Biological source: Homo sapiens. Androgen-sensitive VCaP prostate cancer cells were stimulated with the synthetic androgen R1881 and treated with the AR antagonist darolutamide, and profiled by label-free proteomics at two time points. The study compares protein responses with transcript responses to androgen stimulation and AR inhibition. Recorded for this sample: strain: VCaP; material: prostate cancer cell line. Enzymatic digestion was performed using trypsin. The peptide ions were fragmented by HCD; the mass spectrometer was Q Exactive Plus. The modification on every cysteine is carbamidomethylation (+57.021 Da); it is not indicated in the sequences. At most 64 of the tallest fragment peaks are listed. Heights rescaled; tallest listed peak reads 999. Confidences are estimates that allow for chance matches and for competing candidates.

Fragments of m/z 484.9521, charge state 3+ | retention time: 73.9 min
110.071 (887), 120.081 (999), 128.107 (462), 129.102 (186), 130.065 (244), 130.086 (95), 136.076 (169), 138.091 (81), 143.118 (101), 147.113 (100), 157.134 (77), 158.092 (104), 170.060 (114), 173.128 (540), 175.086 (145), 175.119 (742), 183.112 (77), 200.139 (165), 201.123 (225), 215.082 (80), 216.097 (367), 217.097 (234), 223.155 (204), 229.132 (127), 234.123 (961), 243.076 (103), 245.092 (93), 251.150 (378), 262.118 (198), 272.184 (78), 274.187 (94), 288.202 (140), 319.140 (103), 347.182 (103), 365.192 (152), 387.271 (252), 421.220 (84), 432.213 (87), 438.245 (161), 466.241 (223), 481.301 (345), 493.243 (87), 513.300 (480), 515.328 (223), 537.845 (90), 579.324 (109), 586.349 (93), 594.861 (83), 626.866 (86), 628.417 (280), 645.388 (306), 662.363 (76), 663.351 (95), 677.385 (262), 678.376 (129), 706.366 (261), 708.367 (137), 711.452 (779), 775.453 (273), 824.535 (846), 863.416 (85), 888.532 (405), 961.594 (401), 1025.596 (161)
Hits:
1. VTNLHLM[+15.9949]LQLVR (prob. 99%)
PTMs: oxidation on M7 | Molecular formula: C64H113N19O17S | Mass error: +4.3 ppm | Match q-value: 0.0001 | From protein: General vesicular transport factor p115 (USO1, O60763) | Species: Homo sapiens | Residues whose order the peaks leave open: N3-L4
Peaks accounted for:
mz,ion
110.071,immonium H
158.092,y1-17
173.128,a2
175.119,y1
183.112,b2-18
201.123,b2
274.187,y2
365.192,int. NLH
387.271,y3
466.241,int. TNLH
481.301,y8-64^2
513.300,y8^2
515.328,y4
594.861,y10-64^2
626.866,y10^2
628.417,y5
645.388,y11-64^2
677.385,y11^2
711.452,y6-64
775.453,y6
824.535,y7-64
888.532,y7
961.594,y8-64
1025.596,y8